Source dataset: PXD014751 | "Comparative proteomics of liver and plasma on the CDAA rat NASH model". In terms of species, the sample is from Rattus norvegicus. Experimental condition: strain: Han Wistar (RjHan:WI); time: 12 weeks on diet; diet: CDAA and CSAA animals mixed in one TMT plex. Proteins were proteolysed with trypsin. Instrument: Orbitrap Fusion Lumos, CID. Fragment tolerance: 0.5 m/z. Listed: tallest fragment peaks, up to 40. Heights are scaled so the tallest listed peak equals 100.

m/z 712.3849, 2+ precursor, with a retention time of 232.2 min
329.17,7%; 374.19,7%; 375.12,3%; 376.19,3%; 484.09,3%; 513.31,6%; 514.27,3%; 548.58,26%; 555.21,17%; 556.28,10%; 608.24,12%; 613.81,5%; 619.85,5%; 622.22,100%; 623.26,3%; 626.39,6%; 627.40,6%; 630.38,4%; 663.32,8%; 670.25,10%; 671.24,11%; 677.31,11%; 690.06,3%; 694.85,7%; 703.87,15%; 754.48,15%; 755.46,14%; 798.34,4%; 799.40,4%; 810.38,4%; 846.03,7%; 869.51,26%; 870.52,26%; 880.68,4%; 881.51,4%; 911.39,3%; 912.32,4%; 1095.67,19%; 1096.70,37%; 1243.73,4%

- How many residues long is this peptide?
  10 amino acid residues.

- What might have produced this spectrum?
  #1 [+229.1629]-VALLQDPEFY (confident)

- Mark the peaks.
  y4 = 555.21; y5 +D = 670.25; y6 +Q = 798.34; y7 +L = 911.39; b3 +[+229.1629]-VAL = 513.31; b4 +L = 626.39; b5 +Q = 754.48; b6 +D = 869.51; b8 +PE = 1095.67

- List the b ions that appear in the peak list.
  b3, b4, b5, b6 and b8.